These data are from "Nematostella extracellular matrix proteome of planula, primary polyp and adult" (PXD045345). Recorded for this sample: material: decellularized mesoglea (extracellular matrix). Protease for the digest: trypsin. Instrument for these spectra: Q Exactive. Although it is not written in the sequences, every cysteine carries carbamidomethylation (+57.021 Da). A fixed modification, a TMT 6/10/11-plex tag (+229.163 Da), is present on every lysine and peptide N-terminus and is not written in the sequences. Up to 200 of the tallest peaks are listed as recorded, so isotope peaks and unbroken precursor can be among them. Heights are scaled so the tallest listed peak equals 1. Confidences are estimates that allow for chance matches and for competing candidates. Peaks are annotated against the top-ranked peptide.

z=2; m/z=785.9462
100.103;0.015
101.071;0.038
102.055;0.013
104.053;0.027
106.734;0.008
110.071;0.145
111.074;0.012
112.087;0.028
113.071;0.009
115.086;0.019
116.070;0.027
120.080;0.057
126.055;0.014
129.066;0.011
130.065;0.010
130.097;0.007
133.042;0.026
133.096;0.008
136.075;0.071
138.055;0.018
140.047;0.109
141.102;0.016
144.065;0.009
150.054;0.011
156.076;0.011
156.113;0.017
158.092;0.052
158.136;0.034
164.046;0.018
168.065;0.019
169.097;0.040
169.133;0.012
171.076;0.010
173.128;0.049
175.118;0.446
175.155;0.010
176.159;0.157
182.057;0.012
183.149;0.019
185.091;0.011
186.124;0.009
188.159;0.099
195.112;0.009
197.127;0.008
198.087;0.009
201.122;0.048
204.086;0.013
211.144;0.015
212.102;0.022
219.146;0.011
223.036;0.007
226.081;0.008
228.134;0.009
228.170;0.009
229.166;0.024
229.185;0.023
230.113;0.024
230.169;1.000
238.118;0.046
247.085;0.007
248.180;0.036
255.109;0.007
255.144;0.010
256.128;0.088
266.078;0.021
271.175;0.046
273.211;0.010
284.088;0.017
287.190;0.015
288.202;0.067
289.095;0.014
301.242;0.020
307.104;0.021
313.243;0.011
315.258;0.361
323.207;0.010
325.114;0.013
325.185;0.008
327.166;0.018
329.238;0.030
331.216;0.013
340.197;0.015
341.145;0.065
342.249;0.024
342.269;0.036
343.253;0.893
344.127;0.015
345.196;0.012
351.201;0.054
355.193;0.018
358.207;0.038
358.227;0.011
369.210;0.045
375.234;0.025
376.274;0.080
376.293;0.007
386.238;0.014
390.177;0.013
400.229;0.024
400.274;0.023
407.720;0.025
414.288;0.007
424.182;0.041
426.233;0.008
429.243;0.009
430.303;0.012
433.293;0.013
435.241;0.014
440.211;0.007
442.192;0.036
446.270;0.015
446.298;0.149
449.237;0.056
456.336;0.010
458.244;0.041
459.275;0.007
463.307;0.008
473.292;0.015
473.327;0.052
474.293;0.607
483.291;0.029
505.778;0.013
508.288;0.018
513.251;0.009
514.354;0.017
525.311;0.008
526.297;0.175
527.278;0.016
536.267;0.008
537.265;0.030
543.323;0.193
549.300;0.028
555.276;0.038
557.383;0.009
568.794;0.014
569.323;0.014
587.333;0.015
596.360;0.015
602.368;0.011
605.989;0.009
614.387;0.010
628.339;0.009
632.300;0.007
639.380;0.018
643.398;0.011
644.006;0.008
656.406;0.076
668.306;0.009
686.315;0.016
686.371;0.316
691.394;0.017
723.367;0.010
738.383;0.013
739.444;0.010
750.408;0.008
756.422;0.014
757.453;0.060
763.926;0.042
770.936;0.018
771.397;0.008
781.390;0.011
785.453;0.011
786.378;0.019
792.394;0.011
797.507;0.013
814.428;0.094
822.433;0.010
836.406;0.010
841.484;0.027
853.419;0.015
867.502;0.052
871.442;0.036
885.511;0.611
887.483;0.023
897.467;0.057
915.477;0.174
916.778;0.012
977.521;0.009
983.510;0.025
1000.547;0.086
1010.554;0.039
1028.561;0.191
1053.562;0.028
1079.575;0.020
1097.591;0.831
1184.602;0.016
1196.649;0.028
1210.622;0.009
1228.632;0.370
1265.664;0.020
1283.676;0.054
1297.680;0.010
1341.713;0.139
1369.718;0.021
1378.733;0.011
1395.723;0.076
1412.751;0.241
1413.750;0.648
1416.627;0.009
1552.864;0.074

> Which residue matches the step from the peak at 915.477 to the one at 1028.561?
The gap amounts to 113.084; the matching residue is leucine or isoleucine (L/I) at residue mass 113.084.

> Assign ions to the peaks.
Imm-Q 101.071, Imm-M 104.053, Imm-R-NH3 112.087, PA-CO internal 141.102, y1-NH3 158.092, PA internal 169.097, SI-CO internal 173.128, y1 175.118, LP-CO internal 183.149, SI internal 201.122, LP internal 211.144, QT-H2O internal 212.102, QT internal 230.113, cleaved tag 230.169, PAS-H2O internal 238.118, PAS internal 256.128, y2-NH3 271.175, y2 288.202, a1 315.258, PDQ internal 341.145, b1 343.253, MPD internal 344.127, y3-NH3 358.207, LPAS internal 369.210, y3 375.234, y4-NH3 429.243, PDQT internal 442.192, y4 446.270, a2 446.298, b2 474.293, y5-H2O 525.311, y5-NH3 526.297, y5 543.323, y10^2+ 549.300, PDQTL internal 555.276, y6-NH3 639.380, y6 656.406, b4 686.371, y7-H2O 739.444, y7 757.453, b5 814.428, y8-H2O 867.502, y8 885.511, a6 887.483, b6-H2O 897.467, b6 915.477, y9-NH3 983.510, y9 1000.547, b7-H2O 1010.554, b7 1028.561, y10-H2O 1079.575, y10 1097.591, b9 1196.649, y11-H2O 1210.622, y11 1228.632, b10-H2O 1265.664, b10 1283.676

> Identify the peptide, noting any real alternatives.
LMPDQTLPASIR
Confidence: secure
Competing matches: none

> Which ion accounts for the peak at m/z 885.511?
m/z 885.511: y8, the last 8 residues (QTLPASIR), charge 1+.

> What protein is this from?
SAC domain-containing protein (NEMVEDRAFT_v1g241731, A7RZB6), residues 486 to 497.